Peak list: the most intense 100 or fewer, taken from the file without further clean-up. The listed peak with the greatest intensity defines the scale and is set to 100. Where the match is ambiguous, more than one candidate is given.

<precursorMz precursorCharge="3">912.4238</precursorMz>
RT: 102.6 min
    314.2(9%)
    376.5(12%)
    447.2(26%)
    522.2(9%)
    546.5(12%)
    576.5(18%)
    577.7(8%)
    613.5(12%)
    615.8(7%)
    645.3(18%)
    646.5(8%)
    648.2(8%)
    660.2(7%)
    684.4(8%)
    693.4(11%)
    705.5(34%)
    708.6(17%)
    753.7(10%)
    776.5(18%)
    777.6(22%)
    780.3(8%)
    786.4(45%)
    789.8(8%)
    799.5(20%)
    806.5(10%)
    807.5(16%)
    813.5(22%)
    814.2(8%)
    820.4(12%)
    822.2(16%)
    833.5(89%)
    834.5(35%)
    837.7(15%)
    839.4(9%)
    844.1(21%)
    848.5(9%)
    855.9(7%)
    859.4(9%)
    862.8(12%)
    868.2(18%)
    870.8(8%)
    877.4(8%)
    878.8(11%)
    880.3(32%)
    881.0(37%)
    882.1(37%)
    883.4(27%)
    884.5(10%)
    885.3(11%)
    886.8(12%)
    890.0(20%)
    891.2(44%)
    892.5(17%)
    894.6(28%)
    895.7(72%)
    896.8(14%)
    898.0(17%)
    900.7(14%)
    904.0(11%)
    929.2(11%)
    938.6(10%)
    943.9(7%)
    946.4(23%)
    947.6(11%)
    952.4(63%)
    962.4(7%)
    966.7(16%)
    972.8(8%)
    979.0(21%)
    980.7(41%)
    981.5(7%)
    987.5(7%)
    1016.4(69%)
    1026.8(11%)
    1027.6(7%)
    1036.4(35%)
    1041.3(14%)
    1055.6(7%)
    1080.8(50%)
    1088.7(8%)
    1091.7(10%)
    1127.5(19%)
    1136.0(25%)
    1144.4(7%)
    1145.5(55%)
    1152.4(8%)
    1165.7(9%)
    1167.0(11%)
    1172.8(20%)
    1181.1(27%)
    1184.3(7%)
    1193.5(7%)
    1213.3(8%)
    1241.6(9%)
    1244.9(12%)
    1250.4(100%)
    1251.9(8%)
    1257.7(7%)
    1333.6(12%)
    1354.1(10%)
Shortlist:
#1 VHNDAQNFDYDHDAFLGAEEAK(+229.16) [99%]
Theoretical neutral mass: 2734.2462 Da | Mass error: +1.2 ppm | Intensity explained: 46% | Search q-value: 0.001 | Protein match: Calumenin (Calu, O35887) | Protein positions: 38-59 | Taxon: Mus musculus | Observed mass: 2734.250 Da
Marked peaks: 447.2 y2 | 576.5 y3 | 705.5 y4 | 776.5 y5 | 833.5 y6 | 946.4 y7 | 979.0 y15 2+ | 1036.4 y16 2+ | 1250.4 y20 2+ | 1041.3 b9 | 660.2 b11 2+ | 786.4 b13 2+ | 822.2 b14 2+ | 895.7 b15 2+ | 952.4 b16 2+ | 980.7 b17 2+ | 1016.4 b18 2+ | 1080.8 b19 2+ | 1145.5 b20 2+ | 1184.3 y19-H2O 2+ | 1136.0 y18 2+ or b20-H2O 2+ | 577.7 y3 M+1 | 834.5 y6 M+1

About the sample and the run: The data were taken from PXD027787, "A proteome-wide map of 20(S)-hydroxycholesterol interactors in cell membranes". The sample is from Mus musculus. The sample: strain: NIH3T3; material: cell lysate; extract: biotinylated 20(S)-hydroxycholesterol probe pulldown; method: TMT6plex labelling, real-time search. Protein cleavage by trypsin. Fragmentation was carried out by CID. Low-resolution MS/MS; allow 0.5 m/z on fragment masses.